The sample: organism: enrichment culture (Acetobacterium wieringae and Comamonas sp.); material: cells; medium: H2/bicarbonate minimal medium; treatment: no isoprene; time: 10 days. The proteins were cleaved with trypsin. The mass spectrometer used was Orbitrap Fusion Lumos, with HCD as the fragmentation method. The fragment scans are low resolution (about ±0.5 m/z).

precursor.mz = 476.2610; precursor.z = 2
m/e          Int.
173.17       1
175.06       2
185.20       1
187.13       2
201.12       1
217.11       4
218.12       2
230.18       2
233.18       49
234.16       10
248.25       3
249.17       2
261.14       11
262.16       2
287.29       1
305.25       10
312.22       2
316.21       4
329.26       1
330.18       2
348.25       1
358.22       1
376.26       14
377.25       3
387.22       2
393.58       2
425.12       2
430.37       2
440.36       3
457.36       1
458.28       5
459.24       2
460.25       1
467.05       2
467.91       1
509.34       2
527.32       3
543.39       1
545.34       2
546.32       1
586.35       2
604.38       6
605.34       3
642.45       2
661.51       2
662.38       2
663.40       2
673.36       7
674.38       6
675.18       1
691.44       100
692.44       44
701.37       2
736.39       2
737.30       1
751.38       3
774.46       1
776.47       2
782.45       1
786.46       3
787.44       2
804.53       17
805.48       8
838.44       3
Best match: FLSEVAGTK (firm, 99%)
Molecular formula: C43H70N10O14; Error: +0.2 ppm; Explained intensity: 73%; Backbone bonds with an ion: 7 of 8; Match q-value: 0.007; Measured neutral mass: 950.507 Da
Marked peaks: 233.18 (a2), 248.25 (y2), 261.14 (b2), 305.25 (y3), 376.26 (y4), 377.25 (y4 isotope), 458.28 (y5-NH3), 604.38 (y6), 605.34 (y6 isotope), 673.36 (y7-H2O), 691.44 (y7), 692.44 (y7 isotope), 786.46 (y8-H2O), 804.53 (y8), 805.48 (b8)